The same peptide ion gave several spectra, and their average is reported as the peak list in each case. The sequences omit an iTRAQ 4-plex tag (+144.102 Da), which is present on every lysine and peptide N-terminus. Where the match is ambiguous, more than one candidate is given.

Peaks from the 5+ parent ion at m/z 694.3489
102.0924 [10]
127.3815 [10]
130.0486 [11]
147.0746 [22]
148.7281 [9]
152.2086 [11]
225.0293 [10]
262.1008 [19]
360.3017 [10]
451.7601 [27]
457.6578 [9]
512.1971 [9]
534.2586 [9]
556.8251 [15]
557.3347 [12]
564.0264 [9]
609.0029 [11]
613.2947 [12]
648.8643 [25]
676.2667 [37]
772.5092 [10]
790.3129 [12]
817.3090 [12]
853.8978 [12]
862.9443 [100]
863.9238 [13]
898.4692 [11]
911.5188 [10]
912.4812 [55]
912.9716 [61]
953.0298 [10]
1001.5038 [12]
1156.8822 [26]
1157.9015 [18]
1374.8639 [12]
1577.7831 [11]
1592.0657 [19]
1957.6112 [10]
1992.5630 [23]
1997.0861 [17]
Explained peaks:
147.0746  y(1)
262.1008  y(2)
676.2667  y(6)
790.3129  y(7)
451.7601  b(6)^2
556.8251  b(8)^2
648.8643  b(10)^2
862.9443  b(14)^2
912.4812  b(15)^2
130.0486  y(1)-17
557.3347  b(8)^2 iso1
912.9716  b(15)^2 iso1
Top candidate: SPSDVKPLPSPDTDVPLSSVEIENPETSDQ
Estimated confidence: very likely, 90%
Modified residues: only the fixed ones | Formula: C143[13C]6H239N35[15N]2O57 | Monoisotopic mass: 3466.7083 Da | Backbone bonds with an ion: 9 of 29 | Stretches of unproven order: S1-K6, P7-L8, P9-S10, P11-D14, P16-E23, P25-S28

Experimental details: Sample organism: Plasmodium falciparum. Peptides were fragmented with HCD.